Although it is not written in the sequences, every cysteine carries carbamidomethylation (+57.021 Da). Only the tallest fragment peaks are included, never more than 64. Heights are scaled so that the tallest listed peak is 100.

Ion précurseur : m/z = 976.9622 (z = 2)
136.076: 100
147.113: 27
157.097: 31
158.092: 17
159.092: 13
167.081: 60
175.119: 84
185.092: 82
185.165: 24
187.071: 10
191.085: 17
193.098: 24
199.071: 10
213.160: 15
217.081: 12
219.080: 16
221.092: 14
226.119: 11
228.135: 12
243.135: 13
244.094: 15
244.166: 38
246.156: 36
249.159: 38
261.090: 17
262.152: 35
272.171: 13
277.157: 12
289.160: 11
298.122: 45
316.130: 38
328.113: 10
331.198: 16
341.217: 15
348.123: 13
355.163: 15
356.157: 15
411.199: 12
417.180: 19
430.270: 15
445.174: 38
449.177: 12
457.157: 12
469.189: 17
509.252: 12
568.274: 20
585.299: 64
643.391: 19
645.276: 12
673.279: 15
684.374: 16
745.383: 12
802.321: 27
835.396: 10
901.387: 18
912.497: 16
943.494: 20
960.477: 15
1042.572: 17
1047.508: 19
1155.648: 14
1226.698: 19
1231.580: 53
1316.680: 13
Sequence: GYTDAEGLVSFEVPPESR
Probability: 90%
Other possibilities: nothing close
PTMs: none | Molecular formula: C86H129N21O31 | Share of listed intensity explained: 28% | From protein: EF-hand domain-containing protein (CHLRE_16g652400v5, A0A2K3CSY2) | Location: 875-892 | Taxon: Chlamydomonas reinhardtii | Measured neutral mass: 1951.910 Da | Stretches of unproven order: G1-Y2, T3-E6, G7-V9, F11-E12, P14-E16
Peaks accounted for: 136.076: imm. Y; 158.092: y1-NH3; 175.119: y1; 193.098: a2; 221.092: b2; 262.152: y2; 568.274: y5-NH3; 585.299: y5; 684.374: y6; 960.477: y8; 1047.508: y9; 1316.680: y12

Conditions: Species of origin: Chlamydomonas reinhardtii. The sample: strain: M32; genotype: wild type; material: isolated cilia. enzyme=trypsin. MS2 spectra: HCD, acquired on Q Exactive HF.